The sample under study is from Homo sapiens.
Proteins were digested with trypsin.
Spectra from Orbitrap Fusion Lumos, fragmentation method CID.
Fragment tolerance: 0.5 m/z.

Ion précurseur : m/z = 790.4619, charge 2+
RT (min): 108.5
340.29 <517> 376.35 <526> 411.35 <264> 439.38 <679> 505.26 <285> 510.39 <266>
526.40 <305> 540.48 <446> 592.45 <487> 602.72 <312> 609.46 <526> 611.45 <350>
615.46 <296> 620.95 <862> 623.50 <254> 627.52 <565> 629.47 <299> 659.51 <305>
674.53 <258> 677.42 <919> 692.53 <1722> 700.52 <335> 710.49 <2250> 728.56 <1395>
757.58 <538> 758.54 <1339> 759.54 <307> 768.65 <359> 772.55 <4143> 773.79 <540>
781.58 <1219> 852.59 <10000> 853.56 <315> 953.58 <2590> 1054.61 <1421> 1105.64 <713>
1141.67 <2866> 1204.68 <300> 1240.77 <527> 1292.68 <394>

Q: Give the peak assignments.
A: 852.59 = y5; 1141.67 = y8; 953.58 = y6; 710.49 = b7-H2O; 1054.61 = y7; 728.56 = b7; 781.58 = parent-H2O++; 677.42 = y10++; 620.95 = y9++; 439.38 = b4; 627.52 = b6; 1240.77 = y9; 376.35 = y1; 609.46 = b6-H2O; 340.29 = b3; 592.45 = y3; 700.52 = a7; 853.56 = y5 isotope; 526.40 = b5; 1204.68 = b11; 505.26 = y2; 411.35 = a4

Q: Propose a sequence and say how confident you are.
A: LLIVSTTPYSEK(+229.16) 99%

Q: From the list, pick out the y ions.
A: y1, y2, y3, y5, y6, y7, y8, y9 and y10.

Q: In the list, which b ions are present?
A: b3, b4, b5, b6, b7 and b11.